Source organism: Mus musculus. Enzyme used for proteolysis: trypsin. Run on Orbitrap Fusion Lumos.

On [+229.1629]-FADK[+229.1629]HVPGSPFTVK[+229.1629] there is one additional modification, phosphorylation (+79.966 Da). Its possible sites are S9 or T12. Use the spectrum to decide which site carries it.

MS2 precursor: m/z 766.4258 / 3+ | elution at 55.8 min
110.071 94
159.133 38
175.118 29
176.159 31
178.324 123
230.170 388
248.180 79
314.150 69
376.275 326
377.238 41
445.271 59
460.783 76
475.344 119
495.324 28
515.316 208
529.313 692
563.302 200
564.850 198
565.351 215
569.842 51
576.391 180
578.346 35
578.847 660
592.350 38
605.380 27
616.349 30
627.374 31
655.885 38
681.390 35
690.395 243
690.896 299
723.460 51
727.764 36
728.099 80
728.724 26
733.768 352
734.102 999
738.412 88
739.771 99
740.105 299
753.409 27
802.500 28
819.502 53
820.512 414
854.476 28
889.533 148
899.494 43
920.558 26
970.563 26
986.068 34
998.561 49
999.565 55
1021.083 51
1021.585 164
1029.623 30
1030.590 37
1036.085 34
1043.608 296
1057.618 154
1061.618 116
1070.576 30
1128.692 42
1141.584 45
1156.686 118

The site that agrees with y3 at 576.391, y4 at 723.460 and y5 at 820.512 is S9 and not T12. The peptide is [+229.1629]-FADK[+229.1629]HVPGS[+79.9663]PFTVK[+229.1629]; the site is S9.

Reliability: 99%
Peak labels:
110.071 → immonium H
230.170 → tag ion
376.275 → y1
377.238 → b1
445.271 → y6-98(2+)
460.783 → b4(2+)
475.344 → y2
495.324 → internal K[+229.1629]H
529.313 → b5(2+)
563.302 → b3
569.842 → b6-18(2+)
576.391 → y3
578.847 → b6(2+)
627.374 → b7(2+)
655.885 → b8(2+)
681.390 → internal ADK[+229.1629]H
690.395 → b9-98(2+)
690.896 → b9-98(2+)+i
723.460 → y4
733.768 → p-98(3+)
802.500 → y5-18
820.512 → y5
889.533 → y6-98
920.558 → b4
1029.623 → a5
1043.608 → y8-98
1057.618 → b5
1128.692 → a6
1141.584 → y8
1156.686 → b6